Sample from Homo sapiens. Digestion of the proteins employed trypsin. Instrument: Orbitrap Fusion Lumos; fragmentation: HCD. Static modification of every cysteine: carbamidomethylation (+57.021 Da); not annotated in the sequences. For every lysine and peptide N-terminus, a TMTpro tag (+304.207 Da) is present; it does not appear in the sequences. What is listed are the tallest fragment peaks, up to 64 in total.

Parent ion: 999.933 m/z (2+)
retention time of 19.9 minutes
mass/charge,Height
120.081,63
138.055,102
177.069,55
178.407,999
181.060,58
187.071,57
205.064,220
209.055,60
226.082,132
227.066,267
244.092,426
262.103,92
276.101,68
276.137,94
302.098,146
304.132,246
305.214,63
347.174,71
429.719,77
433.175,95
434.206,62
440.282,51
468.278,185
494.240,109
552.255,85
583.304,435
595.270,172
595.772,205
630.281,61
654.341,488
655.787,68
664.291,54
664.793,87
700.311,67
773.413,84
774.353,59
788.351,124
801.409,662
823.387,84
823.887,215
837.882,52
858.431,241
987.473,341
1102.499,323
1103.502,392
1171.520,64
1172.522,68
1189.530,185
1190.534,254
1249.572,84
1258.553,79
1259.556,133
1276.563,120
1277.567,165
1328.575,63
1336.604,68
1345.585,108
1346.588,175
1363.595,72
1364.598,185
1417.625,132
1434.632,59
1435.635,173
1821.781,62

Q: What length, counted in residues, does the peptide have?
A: A total of 16 residues.

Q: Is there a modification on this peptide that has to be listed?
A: Yes. On the peptide: oxidation on M12.

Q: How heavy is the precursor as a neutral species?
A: 1997.851 Da, from (m/z − 1.00728) × 2.

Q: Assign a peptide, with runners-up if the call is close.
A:
1) YDAFGEDSSSAM[+15.9949]GVEN (99%)

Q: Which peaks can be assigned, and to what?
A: Imm-F (120.081); y2-H2O+ (244.092); y2+ (262.103); internal AM[+15.9949]G (276.101); internal GED (302.098); internal M[+15.9949]GV (304.132); whole tag (305.214); internal M[+15.9949]GVE (433.175); a1+ (440.282); b1+ (468.278); b2+ (583.304); b3+ (654.341); a4+ (773.413); b4+ (801.409); b5+ (858.431); b6+ (987.473); b7+ (1102.499); b7+ iso1 (1103.502); b8-H2O+ (1171.520); b8-H2O+ iso1 (1172.522); b8+ (1189.530); b8+ iso1 (1190.534); b9-H2O+ (1258.553); b9+ (1276.563); b9+ iso1 (1277.567); b10-H2O+ (1345.585); b10-H2O+ iso1 (1346.588); b10+ (1363.595); b11+ (1434.632)

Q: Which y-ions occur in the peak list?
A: y2.

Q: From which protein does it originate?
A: Nucleolar protein 58 (NOP58, Q9Y2X3), residues 372 to 387.

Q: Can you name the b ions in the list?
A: b1, b2, b3, b4, b5, b6, b7, b8, b9, b10 and b11.